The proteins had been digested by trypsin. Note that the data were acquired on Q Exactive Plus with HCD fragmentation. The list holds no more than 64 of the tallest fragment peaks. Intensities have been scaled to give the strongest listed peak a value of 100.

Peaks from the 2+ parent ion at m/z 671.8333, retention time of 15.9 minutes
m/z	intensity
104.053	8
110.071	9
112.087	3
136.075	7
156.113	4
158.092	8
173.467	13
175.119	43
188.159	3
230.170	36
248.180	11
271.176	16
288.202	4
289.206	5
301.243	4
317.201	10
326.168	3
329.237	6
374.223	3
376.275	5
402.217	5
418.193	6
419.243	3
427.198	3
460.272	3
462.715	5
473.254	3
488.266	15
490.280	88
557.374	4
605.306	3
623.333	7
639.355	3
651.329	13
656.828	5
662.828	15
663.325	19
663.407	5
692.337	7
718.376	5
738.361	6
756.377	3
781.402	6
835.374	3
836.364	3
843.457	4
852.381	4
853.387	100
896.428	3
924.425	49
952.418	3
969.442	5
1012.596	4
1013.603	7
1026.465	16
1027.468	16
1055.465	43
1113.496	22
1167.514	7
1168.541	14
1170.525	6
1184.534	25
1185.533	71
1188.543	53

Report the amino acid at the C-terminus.
R = arginine.

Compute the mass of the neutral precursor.
Mass (neutral) 1341.652 Da, computed as (m/z − 1.00728) × 2.

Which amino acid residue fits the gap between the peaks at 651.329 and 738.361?
They sit 87.032 apart, and that matches serine (S) (residue mass 87.032).

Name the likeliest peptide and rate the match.
[TMT6plex]-SGNYSDAMLR
How sure: 99%
Next best: none

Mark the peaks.
y(1) = 175.119 | y(2) = 288.202 | y(3) = 419.243 | y(4) = 490.280 | y(5) = 605.306 | y(6) = 692.337 | y(8) = 969.442 | y(9) = 1026.465 | b(1) = 317.201 | b(2) = 374.223 | b(3) = 488.266 | b(4) = 651.329 | b(5) = 738.361 | b(6) = 853.387 | b(7) = 924.425 | b(8) = 1055.465 | b(9) = 1168.541 | y(1)-NH3 = 158.092 | y(2)-NH3 = 271.176 | y(3)-NH3 = 402.217 | y(4)-NH3 = 473.254 | y(8)-NH3 = 952.418 | b(6)-H2O = 835.374 | b(6)-NH3 = 836.364 | a(1) = 289.206 | a(3) = 460.272 | a(4) = 623.333 | a(7) = 896.428 | a(8) = 1027.468 | precursor-H2O²⁺ = 662.828 | precursor-NH3²⁺ = 663.325 | imm(M) = 104.053 | imm(R-NH3) = 112.087 | imm(Y) = 136.075 | intact tag = 230.170

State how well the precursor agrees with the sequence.
The calculated m/z comes out at 671.8348, for an error of -2.2 ppm.

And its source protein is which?
EDC4-like protein pdc1 beta-propeller domain-containing protein (CTHT_0007720, G0RYS4, Chaetomium thermophilum), residues 1506 to 1515.